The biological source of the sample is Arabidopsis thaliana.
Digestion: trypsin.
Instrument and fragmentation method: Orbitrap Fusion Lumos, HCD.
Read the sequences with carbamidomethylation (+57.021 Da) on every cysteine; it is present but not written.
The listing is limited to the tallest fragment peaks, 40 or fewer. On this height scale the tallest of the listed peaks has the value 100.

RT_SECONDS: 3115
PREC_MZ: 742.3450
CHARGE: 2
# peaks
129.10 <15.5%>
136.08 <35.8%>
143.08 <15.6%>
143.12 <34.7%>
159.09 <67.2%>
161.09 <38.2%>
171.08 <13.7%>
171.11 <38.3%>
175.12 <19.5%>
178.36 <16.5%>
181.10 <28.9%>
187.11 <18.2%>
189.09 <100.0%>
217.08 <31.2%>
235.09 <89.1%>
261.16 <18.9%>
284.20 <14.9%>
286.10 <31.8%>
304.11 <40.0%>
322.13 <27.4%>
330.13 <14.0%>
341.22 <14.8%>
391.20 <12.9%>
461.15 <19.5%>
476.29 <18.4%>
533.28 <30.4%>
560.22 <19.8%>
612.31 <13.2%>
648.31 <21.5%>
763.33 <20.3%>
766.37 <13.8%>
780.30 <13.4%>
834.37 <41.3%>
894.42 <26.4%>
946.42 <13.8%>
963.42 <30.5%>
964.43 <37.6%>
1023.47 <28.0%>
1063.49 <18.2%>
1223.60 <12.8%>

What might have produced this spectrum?
GILGYTEDDVVSTD [99%]

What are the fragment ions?
235.09 -> y2 +TD, 322.13 -> y3 +S, 171.11 -> b2 +GI, 284.20 -> b3 +L, 341.22 -> b4 +G, 964.43 -> b9, 1063.49 -> b10 +V, 217.08 -> y2-H2O, 304.11 -> y3-H2O, 143.12 -> a2, 330.13 -> int(DDV), 461.15 -> int(TEDD), 136.08 -> imm. Y